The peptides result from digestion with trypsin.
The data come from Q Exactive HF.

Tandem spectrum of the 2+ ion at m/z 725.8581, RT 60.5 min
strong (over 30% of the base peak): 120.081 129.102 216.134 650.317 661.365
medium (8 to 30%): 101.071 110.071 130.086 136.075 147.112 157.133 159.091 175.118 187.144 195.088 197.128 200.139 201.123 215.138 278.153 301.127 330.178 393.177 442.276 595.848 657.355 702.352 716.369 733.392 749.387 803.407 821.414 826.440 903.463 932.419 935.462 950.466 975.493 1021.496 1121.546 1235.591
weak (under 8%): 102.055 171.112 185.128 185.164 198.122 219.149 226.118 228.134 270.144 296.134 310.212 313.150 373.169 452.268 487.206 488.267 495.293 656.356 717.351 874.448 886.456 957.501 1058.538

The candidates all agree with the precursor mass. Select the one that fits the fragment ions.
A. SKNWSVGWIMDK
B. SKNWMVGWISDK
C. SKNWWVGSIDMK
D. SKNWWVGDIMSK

SKNWWVGSIDMK, listed as C. Matches among the b and y ions: 9 for A, 6 for B, 11 for C and 8 for D.

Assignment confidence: 99%
What each peak is: 129.102 is y_1-H2O | 130.086 is y_1-NH3 | 147.112 is y_1 | 159.091 is imm. W | 198.122 is b_2-H2O | 216.134 is b_2 | 278.153 is y_2 | 313.150 is b_3-NH3 | 330.178 is b_3 | 373.169 is int GSID | 393.177 is y_3 | 487.206 is int NWW | 650.317 is y_6 | 717.351 is prec-NH3++ | 749.387 is y_7 | 935.462 is y_8 | 1058.538 is b_9 | 1121.546 is y_9 | 1235.591 is y_10
Likely co-fragmented peptide: KIAC(+57.02)DTTLVQATATMEPIGR (3+, m/z 726.04): 175.118 is y_1 | 442.276 is y_4 | 803.407 is y_7 | 874.448 is y_8 | 903.463 is b_8 | 975.493 is y_9